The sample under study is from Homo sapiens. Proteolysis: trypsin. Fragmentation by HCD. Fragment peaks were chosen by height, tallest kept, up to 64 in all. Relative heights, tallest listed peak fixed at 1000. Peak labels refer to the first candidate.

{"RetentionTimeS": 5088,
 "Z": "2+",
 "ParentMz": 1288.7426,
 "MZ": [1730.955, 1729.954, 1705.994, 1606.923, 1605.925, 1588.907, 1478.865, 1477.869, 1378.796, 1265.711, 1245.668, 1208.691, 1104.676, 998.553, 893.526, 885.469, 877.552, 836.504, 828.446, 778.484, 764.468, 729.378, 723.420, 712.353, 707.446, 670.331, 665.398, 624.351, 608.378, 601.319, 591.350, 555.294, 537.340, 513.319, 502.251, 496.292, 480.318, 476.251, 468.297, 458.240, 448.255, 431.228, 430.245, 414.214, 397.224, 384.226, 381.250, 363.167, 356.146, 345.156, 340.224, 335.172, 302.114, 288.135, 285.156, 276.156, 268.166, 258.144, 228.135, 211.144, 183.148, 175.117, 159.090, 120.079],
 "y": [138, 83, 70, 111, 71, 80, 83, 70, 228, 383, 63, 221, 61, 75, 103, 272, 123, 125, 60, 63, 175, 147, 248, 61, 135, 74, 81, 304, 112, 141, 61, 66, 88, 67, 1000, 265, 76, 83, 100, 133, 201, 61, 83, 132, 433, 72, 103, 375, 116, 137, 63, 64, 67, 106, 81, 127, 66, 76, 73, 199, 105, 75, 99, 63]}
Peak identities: 276.16 = y2 +EK | 363.17 = b4 | 476.25 = b5 +I | 258.14 = y2-H2O | 1588.91 = y15-NH3 | 288.14 = b3-H2O | 345.16 = b4-H2O | 458.24 = b5-H2O | 555.29 = b6-H2O | 335.17 = a4 | 448.26 = a5 | 120.08 = Imm-F | 159.09 = Imm-W
Rank 1: GTFGIPLWVQVLGPLIGVQ(deam)VPKEK (30%) or GTFGIPLWVQ(deam)VLGPLIGVQVPKEK (25%)